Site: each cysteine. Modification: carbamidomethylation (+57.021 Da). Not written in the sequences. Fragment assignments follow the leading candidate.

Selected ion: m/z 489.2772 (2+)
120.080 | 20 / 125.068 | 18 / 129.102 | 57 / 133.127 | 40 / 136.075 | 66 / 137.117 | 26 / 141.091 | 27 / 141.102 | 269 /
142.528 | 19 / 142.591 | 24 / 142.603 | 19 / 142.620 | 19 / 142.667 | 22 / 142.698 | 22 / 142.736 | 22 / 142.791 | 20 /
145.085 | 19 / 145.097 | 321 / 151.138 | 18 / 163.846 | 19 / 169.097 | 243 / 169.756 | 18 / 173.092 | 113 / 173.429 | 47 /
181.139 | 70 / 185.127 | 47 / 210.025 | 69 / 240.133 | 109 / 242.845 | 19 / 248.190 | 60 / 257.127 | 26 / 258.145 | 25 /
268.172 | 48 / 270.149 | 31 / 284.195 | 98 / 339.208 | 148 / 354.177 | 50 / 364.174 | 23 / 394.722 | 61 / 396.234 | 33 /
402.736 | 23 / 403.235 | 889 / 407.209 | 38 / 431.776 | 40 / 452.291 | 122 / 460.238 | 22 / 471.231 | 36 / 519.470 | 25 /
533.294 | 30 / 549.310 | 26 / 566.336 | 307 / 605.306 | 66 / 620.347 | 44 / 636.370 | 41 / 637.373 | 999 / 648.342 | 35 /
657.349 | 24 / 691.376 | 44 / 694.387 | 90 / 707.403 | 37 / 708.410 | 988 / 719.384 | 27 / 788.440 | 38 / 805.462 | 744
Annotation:
y1 +R[Label:13C(6)]: 181.139
y2 +S: 268.172
y3 +A: 339.208
y4 +L: 452.291
y5 +N: 566.336
y6 +A: 637.373
y7 +A: 708.410
y8 +P: 805.462
y8^2: 403.235
b2 +TA: 173.092
y5-NH3: 549.310
y6-NH3: 620.347
y8-NH3: 788.440
y8-NH3^2: 394.722
a2: 145.097
internal-AP-CO: 141.102
internal-AP: 169.097
internal-LA: 185.127
internal-APA: 240.133
internal-AAN: 257.127
internal-PAAN: 354.177
First choice: TAPAANLASR[Label:13C(6)] (0.99)
Molecular formula: C34[13C]6H70N14O14
Monoisotopic mass: 976.5397 Da
Precursor error: +0.1 ppm
Bond coverage: 8 of 9
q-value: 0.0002
Species: Homo sapiens
Stretches of unproven order: T1-A2

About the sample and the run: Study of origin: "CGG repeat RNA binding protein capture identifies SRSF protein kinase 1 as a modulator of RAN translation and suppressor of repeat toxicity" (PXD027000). The specimen is from Homo sapiens. Experimental condition: strain: HEK293T; material: cells; extract: FLAG pull-down of PP7-tagged RNA. Protein digestion was performed with trypsin. Mass spectrometer: Orbitrap Fusion. Fragmentation method: HCD.